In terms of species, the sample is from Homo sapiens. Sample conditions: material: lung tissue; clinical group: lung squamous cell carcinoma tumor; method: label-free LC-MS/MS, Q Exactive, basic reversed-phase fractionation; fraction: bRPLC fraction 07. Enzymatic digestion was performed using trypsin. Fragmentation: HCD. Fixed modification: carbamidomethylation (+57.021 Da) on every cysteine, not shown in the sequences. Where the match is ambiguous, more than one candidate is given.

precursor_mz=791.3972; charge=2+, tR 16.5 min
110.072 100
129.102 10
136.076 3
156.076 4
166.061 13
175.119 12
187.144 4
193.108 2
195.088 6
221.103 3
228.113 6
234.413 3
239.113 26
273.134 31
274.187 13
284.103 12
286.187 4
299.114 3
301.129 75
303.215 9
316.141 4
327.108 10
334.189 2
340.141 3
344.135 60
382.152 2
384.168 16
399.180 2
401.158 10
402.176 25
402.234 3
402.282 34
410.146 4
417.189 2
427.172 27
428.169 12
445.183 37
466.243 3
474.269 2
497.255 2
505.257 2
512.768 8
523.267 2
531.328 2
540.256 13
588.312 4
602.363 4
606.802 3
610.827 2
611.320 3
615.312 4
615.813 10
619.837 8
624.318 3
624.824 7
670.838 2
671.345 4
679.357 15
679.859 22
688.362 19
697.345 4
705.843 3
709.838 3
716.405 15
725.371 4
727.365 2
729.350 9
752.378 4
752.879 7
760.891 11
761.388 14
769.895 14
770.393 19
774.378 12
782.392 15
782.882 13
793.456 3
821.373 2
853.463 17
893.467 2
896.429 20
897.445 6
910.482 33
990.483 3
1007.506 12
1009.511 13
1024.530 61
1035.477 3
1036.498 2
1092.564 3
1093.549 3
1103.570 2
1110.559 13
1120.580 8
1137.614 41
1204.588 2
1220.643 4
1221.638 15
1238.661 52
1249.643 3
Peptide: (+43.01)-YHTINGHNAEVRK [0.99]
Modifications: carbamylation on the N-terminus; Calculated monoisotopic mass: 1580.7808 Da; Precursor mass error: -0.6 ppm; Matched intensity: 59%; Protein: Heterogeneous nuclear ribonucleoproteins A2/B1 (HNRNPA2B1, P22626); Organism: Homo sapiens; Observed mass: 1580.780 Da
Peaks accounted for:
immonium H 110.072
y1-H2O 129.102
immonium Y 136.076
GH internal 195.088
HT-H2O internal 221.103
HT internal 239.113
y2-NH3 286.187
y2 303.215
a2 316.141
b2 344.135
y3 402.282
a3 417.189
b3-H2O 427.172
b3 445.183
HTIN internal 466.243
y9²⁺ 512.768
y4 531.328
b4-H2O 540.256
y5 602.363
y11-H2O²⁺ 610.827
y11-NH3²⁺ 611.320
y11²⁺ 619.837
y12-H2O²⁺ 679.357
y12-H2O²⁺ isotope 679.859
y12²⁺ 688.362
b12-NH3²⁺ 709.838
y6 716.405
p-H2O²⁺ 782.392
p-NH3²⁺ 782.882
y7 853.463
y8-NH3 893.467
y8 910.482
y9-NH3 1007.506
y9 1024.530
y10-NH3 1120.580
y10 1137.614
y11-H2O 1220.643
y11-NH3 1221.638
y11 1238.661